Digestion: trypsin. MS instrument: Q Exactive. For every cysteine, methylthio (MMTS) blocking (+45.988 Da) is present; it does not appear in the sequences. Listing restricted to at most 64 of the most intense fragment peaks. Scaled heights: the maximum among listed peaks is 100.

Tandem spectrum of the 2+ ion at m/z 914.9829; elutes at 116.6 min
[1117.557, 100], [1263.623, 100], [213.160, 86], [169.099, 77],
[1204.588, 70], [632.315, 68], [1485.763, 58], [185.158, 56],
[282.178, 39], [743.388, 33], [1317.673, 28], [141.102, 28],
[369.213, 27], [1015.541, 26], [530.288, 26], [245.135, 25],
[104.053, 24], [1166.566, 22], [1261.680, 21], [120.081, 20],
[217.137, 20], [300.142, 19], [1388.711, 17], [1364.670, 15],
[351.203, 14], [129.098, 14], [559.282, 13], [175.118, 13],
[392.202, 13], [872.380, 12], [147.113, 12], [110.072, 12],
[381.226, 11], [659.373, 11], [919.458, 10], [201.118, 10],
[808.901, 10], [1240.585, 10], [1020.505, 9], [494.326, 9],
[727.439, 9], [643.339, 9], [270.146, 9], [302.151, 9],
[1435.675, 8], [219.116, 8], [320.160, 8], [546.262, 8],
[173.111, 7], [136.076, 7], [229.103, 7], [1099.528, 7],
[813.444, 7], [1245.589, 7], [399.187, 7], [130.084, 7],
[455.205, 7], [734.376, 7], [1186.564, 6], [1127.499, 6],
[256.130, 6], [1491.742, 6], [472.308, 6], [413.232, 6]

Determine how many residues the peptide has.
Residue count: 17.

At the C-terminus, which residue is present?
K = lysine.

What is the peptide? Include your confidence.
1) VLMPALSPTMEEGNIVK (0.99)

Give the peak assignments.
  147.11 y1 +K
  659.37 y6
  919.46 y8 +ME
  1020.51 y9 +T
  1117.56 y10 +P
  559.28 y10++
  1204.59 y11 +S
  1317.67 y12 +L
  1388.71 y13 +A
  1485.76 y14 +P
  743.39 y14++
  808.90 y15++ +M
  213.16 b2 +VL
  130.08 y1-NH3
  734.38 y14-H2O++
  369.21 int PALS
  104.05 immonium M
Probable co-eluting peptide: AVPATEFVTTAVLPEER/2 at m/z 915.48, with y1 175.12, y5 643.34, y7 813.44, y9 1015.54, y11 1261.68